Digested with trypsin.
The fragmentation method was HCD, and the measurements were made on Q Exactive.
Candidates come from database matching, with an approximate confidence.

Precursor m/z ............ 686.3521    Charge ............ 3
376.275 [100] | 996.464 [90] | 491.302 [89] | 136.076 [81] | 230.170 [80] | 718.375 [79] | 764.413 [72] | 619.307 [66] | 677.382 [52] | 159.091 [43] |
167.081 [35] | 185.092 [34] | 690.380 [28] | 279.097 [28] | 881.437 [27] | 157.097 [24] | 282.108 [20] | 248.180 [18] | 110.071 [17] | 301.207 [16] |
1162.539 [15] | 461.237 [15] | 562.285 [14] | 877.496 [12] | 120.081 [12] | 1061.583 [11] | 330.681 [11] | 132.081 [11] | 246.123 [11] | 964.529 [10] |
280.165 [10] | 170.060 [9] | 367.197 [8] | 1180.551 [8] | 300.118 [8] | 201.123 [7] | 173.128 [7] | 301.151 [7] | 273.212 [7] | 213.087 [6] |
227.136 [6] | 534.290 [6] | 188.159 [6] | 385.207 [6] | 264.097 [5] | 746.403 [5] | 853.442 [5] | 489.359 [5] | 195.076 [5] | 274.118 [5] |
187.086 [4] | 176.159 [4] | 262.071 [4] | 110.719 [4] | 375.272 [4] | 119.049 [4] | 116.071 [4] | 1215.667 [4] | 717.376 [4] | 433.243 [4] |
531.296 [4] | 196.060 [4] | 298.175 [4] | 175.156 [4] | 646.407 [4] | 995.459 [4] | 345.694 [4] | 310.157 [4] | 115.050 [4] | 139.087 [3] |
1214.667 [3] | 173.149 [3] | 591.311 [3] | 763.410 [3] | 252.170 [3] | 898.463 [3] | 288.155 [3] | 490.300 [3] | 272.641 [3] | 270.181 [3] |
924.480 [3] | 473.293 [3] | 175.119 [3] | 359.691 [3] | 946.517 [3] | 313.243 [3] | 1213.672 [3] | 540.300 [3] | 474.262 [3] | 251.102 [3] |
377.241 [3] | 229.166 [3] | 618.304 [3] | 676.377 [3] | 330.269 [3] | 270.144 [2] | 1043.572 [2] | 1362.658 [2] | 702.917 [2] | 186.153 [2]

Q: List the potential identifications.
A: [+229.1629]-AC[+57.0215]TGVYDPSLSWDK[+229.1629]
Confidence: 0.99

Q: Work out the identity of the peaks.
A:
136.076 → imm(Y)
157.097 → internal-GV
159.091 → imm(W)
167.081 → internal-PS-H2O
173.128 → internal-SL-CO
185.092 → internal-PS
201.123 → internal-SL
213.087 → internal-DP
230.170 → cleaved tag
246.123 → internal-SW-CO
251.102 → internal-YD-CO
270.144 → internal-SLS-H2O
273.212 → a1
274.118 → internal-SW
279.097 → internal-YD
280.165 → internal-PSL-H2O
282.108 → internal-DPS-H2O
288.155 → internal-SLS
298.175 → internal-PSL
300.118 → internal-DPS
301.207 → b1
330.681 → y3-NH3 2+
376.275 → y1
385.207 → internal-PSLS
433.243 → a2
461.237 → b2
473.293 → y2-H2O
491.302 → y2
531.296 → y7 2+
534.290 → a3
562.285 → b3
591.311 → a4
619.307 → b4
677.382 → y3
690.380 → a5
718.375 → b5
746.403 → y4-H2O
764.413 → y4
853.442 → a6
877.496 → y5
881.437 → b6
946.517 → y6-H2O
964.529 → y6
996.464 → b7
1043.572 → y7-H2O
1061.583 → y7
1162.539 → b9-H2O
1180.551 → b9
1362.658 → b11-H2O

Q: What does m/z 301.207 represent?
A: Peak m/z 301.207 -> b1: the first residue (A), charge 1+.